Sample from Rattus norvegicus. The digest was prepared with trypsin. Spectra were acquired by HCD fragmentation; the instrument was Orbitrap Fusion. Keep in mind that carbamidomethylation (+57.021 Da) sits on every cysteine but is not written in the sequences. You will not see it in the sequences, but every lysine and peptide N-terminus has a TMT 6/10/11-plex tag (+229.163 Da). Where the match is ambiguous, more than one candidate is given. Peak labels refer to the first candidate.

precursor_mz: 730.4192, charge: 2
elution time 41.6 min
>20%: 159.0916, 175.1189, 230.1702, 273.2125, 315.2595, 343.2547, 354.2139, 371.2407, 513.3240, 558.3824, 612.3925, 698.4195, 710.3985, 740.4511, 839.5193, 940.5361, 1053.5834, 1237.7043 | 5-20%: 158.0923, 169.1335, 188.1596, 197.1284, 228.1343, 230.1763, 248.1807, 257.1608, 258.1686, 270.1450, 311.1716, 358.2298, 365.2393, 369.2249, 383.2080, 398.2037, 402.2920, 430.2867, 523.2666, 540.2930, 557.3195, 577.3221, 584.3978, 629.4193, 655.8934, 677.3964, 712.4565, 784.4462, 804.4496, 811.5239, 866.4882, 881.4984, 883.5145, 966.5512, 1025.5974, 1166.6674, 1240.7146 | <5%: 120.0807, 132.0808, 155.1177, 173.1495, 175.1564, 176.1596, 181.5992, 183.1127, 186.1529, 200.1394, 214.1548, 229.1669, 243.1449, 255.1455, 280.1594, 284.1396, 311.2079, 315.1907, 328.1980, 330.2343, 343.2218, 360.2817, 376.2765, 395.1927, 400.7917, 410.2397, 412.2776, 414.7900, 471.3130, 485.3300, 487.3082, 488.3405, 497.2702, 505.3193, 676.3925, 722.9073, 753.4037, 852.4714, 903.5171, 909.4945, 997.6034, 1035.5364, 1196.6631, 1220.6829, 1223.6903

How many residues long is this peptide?
Length: 10 residues.

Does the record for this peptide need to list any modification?
Yes. To report: oxidation on M3.

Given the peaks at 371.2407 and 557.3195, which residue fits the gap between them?
The spacing comes out at 186.0788. That corresponds to tryptophan (W), residue mass 186.0793.

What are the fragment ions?
175.1189	y1
371.2407	y3
557.3195	y4
784.4462	y6
883.5145	y7
343.2547	b1
430.2867	b2
577.3221	b3
676.3925	b4
804.4496	b5
903.5171	b6
158.0923	y1-NH3
257.1608	y2-NH3
354.2139	y3-NH3
540.2930	y4-NH3
866.4882	y7-NH3
966.5512	y8-CH4SO
1053.5834	y9-CH4SO
412.2776	b2-H2O
513.3240	b3-CH4SO
612.3925	b4-CH4SO
740.4511	b5-CH4SO
839.5193	b6-CH4SO
1025.5974	b7-CH4SO
315.2595	a1
402.2920	a2
698.4195	parent-CH4SO²⁺
383.2080	int VWP
159.0916	immonium W
230.1702	tag ion

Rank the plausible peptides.
LSM(ox)VQVWPVR
Conf.: 99%
Other possibilities: -

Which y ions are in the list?
y1, y3, y4, y6 and y7.

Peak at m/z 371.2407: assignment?
mz=371.2407; ion=y3; description=the last 3 residues (PVR), charge 1+

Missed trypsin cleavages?
No site was missed.

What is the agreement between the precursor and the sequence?
theoretical_mz=730.4183; error=+1.3 ppm.